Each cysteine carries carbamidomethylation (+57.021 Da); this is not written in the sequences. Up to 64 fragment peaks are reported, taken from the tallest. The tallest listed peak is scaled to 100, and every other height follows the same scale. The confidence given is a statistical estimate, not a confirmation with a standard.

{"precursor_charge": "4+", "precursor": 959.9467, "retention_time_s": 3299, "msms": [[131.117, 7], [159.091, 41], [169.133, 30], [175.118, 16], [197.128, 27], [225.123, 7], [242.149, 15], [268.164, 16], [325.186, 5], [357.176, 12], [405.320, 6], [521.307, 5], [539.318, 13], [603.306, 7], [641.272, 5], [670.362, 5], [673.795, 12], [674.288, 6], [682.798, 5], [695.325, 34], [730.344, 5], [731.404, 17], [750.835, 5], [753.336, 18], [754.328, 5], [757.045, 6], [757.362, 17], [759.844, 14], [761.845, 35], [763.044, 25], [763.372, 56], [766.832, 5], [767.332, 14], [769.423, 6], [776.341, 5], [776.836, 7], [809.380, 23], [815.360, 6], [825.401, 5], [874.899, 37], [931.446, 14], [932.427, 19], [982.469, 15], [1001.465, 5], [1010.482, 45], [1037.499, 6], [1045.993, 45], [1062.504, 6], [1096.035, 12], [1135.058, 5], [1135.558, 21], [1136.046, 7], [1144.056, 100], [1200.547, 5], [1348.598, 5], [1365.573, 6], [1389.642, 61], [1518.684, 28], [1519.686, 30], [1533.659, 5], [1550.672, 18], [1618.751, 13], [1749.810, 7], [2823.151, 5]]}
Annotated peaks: 175.118 y1 +R | 603.306 y5 | 731.404 y6 +K | 1062.504 y9 +SED | 1389.642 y12 +PTE | 695.325 y12²⁺ | 1518.684 y13 +E | 759.844 y13²⁺ | 809.380 y14²⁺ +V | 874.899 y15²⁺ +M | 931.446 y16²⁺ +L | 1010.482 y18²⁺ +GT | 1045.993 y19²⁺ +A | 1144.056 y21²⁺ +PV | 763.044 y21³⁺ | 242.149 b2 +LQ | 357.176 b3 +D | 932.427 b8 | 682.798 b12²⁺ | 1550.672 b13 +W | 750.835 y13-H2O²⁺ | 1001.465 y18-H2O²⁺ | 1135.058 y21-H2O²⁺ | 225.123 b2-NH3 | 673.795 b12-H2O²⁺ | 674.288 b12-NH3²⁺ | 1533.659 b13-NH3 | 766.832 b13-H2O²⁺ | 767.332 b13-NH3²⁺ | 815.360 b14-H2O²⁺ | 169.133 internal PV-CO | 197.128 internal PV | 268.164 internal PVA | 325.186 internal PVAG | 539.318 internal PVAGTL | 159.091 imm W | 763.372 y21³⁺+i | 1519.686 y13+i
Suggested sequence: LQDYGFHAPTM[+15.9949]SWPVAGTLMVEPTESEDKAELDR
Confidence in the match: fairly confident
Modifications: oxidation on M11 | Precursor error: -3.5 ppm | Matched intensity: 78% | Bonds covered: 16 of 33 | Species: Homo sapiens

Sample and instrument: The sample material stems from Homo sapiens. The peptides result from digestion with trypsin. Fragmentation type: HCD.